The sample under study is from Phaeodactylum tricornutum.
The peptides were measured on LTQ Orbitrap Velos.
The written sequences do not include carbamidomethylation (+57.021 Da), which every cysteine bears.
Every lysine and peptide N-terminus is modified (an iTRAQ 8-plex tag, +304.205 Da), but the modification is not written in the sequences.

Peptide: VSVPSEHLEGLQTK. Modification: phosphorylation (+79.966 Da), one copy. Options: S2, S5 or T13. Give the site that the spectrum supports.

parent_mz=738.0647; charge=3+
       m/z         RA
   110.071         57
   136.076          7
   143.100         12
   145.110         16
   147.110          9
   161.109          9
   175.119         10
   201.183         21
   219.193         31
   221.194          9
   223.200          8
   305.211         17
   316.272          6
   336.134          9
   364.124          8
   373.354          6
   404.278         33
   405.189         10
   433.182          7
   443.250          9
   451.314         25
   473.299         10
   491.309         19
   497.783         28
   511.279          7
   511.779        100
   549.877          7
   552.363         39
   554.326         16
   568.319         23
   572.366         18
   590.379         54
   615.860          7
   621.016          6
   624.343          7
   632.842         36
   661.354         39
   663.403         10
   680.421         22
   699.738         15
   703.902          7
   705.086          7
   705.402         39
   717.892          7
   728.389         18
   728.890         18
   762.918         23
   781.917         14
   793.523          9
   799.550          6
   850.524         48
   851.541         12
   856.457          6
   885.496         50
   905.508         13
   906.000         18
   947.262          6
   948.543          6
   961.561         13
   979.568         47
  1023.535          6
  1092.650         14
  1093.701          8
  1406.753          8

The signal assigned to b2 at 491.309 and b3 at 590.379 is compatible with S5 and not with S2. Checked against y2 at 552.363, y5 at 850.524 and y6 at 979.568: S5 fits, no fit for T13. Result: site S5, VSVPS[+79.9663]EHLEGLQTK.

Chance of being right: 0.99
Peak assignments:
| m/z | ion |
|---|---|
| 110.071 | imm(H) |
| 305.211 | whole tag |
| 364.124 | internal VPS[+79.9663] |
| 404.278 | b1 |
| 451.314 | y1 |
| 473.299 | b2-H2O |
| 491.309 | b2 |
| 511.779 | b7-H3PO4++ |
| 552.363 | y2 |
| 568.319 | b8-H3PO4++ |
| 572.366 | b3-H2O |
| 590.379 | b3 |
| 632.842 | b9-H3PO4++ |
| 661.354 | b10-H3PO4++ |
| 680.421 | y3 |
| 705.402 | parent-H3PO4+++ |
| 717.892 | b11-H3PO4++ |
| 762.918 | y11-H3PO4++ |
| 781.917 | b12-H3PO4++ |
| 850.524 | y5 |
| 851.541 | y5 iso1 |
| 885.496 | b6-H3PO4 |
| 961.561 | y6-H2O |
| 979.568 | y6 |
| 1092.650 | y7 |